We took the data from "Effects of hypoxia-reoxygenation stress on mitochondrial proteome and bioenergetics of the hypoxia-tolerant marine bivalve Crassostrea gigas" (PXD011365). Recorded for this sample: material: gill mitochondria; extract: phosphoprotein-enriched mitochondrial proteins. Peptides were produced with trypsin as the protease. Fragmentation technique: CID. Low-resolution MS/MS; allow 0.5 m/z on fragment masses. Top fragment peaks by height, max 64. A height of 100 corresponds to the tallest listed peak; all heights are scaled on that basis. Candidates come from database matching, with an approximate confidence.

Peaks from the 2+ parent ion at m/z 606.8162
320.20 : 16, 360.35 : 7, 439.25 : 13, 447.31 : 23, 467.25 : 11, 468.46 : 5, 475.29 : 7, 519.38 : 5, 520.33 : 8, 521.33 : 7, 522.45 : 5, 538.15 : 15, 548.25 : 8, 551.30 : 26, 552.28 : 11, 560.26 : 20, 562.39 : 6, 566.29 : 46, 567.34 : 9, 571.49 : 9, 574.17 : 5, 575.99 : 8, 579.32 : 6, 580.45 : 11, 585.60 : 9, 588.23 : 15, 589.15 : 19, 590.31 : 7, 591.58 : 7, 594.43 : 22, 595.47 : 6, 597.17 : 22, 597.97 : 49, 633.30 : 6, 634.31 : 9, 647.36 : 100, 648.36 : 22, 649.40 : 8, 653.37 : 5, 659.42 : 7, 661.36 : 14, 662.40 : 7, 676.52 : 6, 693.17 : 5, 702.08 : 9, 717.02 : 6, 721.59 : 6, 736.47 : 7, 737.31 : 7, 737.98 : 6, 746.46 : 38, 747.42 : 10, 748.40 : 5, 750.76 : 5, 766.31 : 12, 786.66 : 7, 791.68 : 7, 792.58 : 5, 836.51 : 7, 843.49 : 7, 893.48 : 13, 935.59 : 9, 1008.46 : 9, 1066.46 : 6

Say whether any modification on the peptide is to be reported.
No, none.

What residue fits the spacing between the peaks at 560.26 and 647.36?
A difference of 87.10 is observed; it matches serine (S), residue mass 87.03.

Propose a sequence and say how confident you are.
FGDFVSLSNVK
P(correct): 99%

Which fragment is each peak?
320.20 → b3
360.35 → y3
439.25 → a4
447.31 → y4
467.25 → b4
548.25 → b5-H2O
560.26 → y5
566.29 → b5
567.34 → b5 iso1
597.97 → parent-H2O(2+)
647.36 → y6
648.36 → y6 iso1
653.37 → b6
746.46 → y7
747.42 → y7 iso1
766.31 → b7
893.48 → y8
1008.46 → y9
1066.46 → b10

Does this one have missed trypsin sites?
None were missed.

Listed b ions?
b3, b4, b5, b6, b7 and b10.

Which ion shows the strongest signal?
m/z 647.36 is due to y6, that is, the last 6 residues (SLSNVK), charge 1+.

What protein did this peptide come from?
MACPF domain-containing protein (A0A8W8IH43), residues 434 to 444.